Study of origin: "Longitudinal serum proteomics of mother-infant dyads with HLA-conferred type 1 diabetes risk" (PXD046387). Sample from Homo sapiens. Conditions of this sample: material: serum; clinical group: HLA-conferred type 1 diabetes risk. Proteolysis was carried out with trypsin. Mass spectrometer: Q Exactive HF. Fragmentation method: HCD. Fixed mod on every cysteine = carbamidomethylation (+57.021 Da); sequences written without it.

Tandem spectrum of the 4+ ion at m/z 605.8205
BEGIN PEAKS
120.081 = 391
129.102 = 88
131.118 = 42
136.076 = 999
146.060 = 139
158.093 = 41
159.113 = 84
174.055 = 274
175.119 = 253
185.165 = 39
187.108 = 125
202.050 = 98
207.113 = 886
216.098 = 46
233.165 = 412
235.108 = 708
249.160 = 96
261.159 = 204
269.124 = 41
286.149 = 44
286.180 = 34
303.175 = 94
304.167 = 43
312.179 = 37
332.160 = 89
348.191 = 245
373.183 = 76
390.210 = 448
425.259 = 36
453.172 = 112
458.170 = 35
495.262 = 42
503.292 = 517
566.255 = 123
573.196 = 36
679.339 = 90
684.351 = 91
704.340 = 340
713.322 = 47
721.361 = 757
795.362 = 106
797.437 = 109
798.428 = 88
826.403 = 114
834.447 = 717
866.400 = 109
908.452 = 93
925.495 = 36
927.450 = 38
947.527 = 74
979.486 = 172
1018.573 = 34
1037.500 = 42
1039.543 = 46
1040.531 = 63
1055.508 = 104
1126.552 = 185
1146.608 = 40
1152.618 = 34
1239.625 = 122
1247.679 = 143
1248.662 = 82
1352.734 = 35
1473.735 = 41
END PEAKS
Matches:
1) AYIFIDEAHITQALIW(diox)LSQR: 0.90
Mods: dioxidation on W16; Formula: C112H170N28O32; Monoisotopic mass: 2419.2536 Da; Precursor mass error: -0.3 ppm; Bond coverage: 12 of 19; Protein: Alpha-2-macroglobulin (A2M, P01023); Species: Homo sapiens; Residues whose order the peaks leave open: A1-Y2, I5-I10, T11-Q12
Ion assignments: y1 +R 175.12, y2 +Q 303.18, y3 +S 390.21, y4 +L 503.29, y5 +W(diox) 721.36, y6 +I 834.45, y7 +L 947.53, y8 +A 1018.57, y10 +TQ 1247.68, b2 +AY 235.11, b3 +I 348.19, b4 +F 495.26, b13 1473.74, y1-17 158.09, y2-17 286.15, y3-17 373.18, y5-17 704.34, a2 207.11, int(SQ) 216.10, int(IF-28) 233.17, int(IF) 261.16, int(IW(diox)-28) 304.17, int(IW(diox)) 332.16, int(DEAH) 453.17, F immonium 120.08, Y immonium 136.08